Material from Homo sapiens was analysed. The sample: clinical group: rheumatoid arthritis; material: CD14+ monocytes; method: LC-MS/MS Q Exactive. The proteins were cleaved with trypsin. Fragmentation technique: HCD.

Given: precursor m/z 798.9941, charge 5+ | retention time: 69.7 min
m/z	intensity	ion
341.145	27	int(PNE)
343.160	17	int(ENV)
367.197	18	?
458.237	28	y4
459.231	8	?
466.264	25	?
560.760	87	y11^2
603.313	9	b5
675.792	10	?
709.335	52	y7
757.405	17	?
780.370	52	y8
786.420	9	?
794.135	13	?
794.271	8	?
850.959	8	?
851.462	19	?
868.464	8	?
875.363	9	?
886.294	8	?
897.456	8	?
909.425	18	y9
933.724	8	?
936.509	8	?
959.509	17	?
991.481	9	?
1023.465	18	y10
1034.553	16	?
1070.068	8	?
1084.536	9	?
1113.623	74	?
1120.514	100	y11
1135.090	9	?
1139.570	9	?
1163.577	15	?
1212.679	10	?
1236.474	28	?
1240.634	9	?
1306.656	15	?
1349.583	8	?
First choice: FLENVAAAETEKQVALAQGRAETLAGAMPNEAGGHPDAR (prob. 0.60)
Neutral mass: 3989.934 Da